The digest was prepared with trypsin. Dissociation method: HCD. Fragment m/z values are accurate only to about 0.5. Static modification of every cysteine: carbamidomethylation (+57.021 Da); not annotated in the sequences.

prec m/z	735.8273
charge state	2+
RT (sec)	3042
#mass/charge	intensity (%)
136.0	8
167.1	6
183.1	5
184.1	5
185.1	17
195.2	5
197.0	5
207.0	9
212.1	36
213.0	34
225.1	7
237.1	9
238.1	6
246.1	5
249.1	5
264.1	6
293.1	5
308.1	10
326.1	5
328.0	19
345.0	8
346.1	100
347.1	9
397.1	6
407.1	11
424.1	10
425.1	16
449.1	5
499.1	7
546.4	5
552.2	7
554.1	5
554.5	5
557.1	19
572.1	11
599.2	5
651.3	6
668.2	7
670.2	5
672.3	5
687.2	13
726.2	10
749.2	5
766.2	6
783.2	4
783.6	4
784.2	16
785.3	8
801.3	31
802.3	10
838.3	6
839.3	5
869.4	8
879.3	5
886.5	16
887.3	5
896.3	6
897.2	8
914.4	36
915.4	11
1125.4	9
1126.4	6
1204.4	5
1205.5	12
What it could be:
* HSTVFDNLPNPDD (almost certain, 99%)
Mods: none | Molecular formula: C63H91N17O24 | Error: -1.5 ppm | Share of listed intensity explained: 59% | Specificity: one end was not made by the enzyme
Labelled peaks:
y2	249.1
y3	346.1
y5	557.1
y6	670.2
y7	784.2
b2	225.1
b3	326.1
b4	425.1
b5	572.1
b6	687.2
b7	801.3
b8	914.4
b10	1125.4
y3-H2O	328.0
y7-H2O	766.2
b2-H2O	207.0
b3-H2O	308.1
b4-H2O	407.1
b5-H2O	554.1
b7-H2O	783.2
b8-H2O	896.3
b8-NH3	897.2
b11-H2O	1204.4
b11-NH3	1205.5
a2	197.0
a4	397.1
y7 13C	785.3
b7 13C	802.3
b8 13C	915.4
b10 13C	1126.4